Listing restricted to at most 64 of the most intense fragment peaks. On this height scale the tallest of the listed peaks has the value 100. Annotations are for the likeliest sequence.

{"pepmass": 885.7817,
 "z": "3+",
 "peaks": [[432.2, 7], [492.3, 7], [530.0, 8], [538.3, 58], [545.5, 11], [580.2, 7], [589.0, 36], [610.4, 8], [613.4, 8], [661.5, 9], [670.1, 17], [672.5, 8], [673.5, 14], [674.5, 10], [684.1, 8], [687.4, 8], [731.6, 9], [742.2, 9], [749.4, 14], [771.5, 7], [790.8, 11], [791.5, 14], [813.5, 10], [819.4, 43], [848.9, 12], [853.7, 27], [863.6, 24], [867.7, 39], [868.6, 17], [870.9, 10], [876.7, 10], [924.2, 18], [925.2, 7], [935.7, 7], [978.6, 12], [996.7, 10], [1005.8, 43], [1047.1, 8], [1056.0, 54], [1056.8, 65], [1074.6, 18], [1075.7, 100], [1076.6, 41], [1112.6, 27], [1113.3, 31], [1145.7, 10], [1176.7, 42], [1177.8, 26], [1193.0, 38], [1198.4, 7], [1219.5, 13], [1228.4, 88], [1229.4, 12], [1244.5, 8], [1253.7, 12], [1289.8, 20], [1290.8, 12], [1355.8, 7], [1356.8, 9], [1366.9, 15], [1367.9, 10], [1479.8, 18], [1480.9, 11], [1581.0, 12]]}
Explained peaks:
| m/z | ion |
|---|---|
| 492.3 | y4 |
| 749.4 | y7 +GSL |
| 863.6 | y8 +N |
| 978.6 | y9 +D |
| 1075.7 | y10 +P |
| 538.3 | y10(2+) |
| 1176.7 | y11 +T |
| 589.0 | y11(2+) |
| 1289.8 | y12 +I |
| 924.2 | y17(2+) |
| 1005.8 | y18(2+) +Y |
| 1056.0 | y19(2+) +T |
| 1112.6 | y20(2+) +L |
| 742.2 | y20(3+) |
| 1193.0 | y21(2+) +C(cam) |
| 1228.4 | y22(2+) +A |
| 819.4 | y22(3+) |
| 432.2 | b4 |
| 1253.7 | b11 |
| 684.1 | b12(2+) +I |
| 1479.8 | b13 +I |
| 1581.0 | b14 +T |
| 996.7 | y18-H2O(2+) |
| 935.7 | b9-H2O |
| 731.6 | b13-H2O(2+) or y7-H2O |
| 790.8 | b14(2+) or b22-H2O(3+) |
| 1076.6 | y10 iso1 |
| 1177.8 | y11 iso1 |
| 1290.8 | y12 iso1 |
| 1480.9 | b13 iso1 |
Candidate sequences:
  SIAC(cam)LTYSGHYIITPDNGSLSHIK(+8) (99%)
Monoisotopic mass: 2654.3254 Da
Share of listed intensity explained: 63%
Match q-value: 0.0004
Protein: Uncharacterized protein (NWMN_2584, A0A0H3KAS3)
Organism: Staphylococcus aureus

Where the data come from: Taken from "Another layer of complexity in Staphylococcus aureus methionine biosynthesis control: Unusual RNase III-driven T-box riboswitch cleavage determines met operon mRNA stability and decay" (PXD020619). Origin (species): Staphylococcus aureus subsp. aureus str. Newman. Experimental condition: strain: Newman; material: cells; medium: chemically defined medium without methionine; treatment: methionine addition after methionine deprivation; dose: 10 mM methionine. The proteins had been digested by trypsin. Fragment m/z values are accurate only to about 0.5.